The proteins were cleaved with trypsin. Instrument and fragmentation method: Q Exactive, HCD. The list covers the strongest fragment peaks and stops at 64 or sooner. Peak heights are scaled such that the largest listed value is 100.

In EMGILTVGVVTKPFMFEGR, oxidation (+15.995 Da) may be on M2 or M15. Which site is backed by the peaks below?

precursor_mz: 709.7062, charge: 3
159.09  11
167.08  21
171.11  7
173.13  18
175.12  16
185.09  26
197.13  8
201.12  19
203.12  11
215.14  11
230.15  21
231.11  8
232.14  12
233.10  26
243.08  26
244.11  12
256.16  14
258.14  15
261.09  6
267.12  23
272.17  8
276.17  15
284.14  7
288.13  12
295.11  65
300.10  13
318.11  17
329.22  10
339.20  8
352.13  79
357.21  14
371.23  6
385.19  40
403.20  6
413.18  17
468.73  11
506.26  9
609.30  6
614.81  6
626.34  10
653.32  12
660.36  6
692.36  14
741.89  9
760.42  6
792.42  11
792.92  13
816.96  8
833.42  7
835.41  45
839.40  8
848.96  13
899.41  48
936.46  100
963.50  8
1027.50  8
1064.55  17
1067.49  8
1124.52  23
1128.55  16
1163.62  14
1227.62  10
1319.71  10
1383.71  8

Site assignment: M15 (EMGILTVGVVTKPFM(ox)FEGR). Ion evidence (b3 at 318.11, y7 at 899.41 and y9 at 1128.55) fits M15, not M2.

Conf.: 0.99
Assigned peaks: y1 = 175.12, y2 = 232.14, a2 = 233.10, b2-H2O = 243.08, VGV internal = 256.16, TVG internal = 258.14, b2 = 261.09, b3-H2O = 300.10, b3 = 318.11, VTK internal = 329.22, TVGV internal = 357.21, LTVG internal = 371.23, b4-H2O = 413.18, y12-CH4SO^2+ = 660.36, y12^2+ = 692.36, y13^2+ = 741.89, y14-CH4SO^2+ = 760.42, y14^2+ = 792.42, y14^2+ isotope = 792.92, y15-CH4SO^2+ = 816.96, y7-CH4SO = 835.41, y15^2+ = 848.96, y7 = 899.41, y8-CH4SO = 963.50, y8 = 1027.50, y9-CH4SO = 1064.55, y9 = 1128.55, y10-CH4SO = 1163.62, y10 = 1227.62, y12-CH4SO = 1319.71, y12 = 1383.71
Likely interfering peptide: M(ox)FGMPWFTETR/2 at m/z 709.82, with y2 = 276.17, b2 = 295.11, b3 = 352.13, y4 = 506.26, y5 = 653.32, y6 = 839.40, y7 = 936.46, y8 = 1067.49, y9 = 1124.52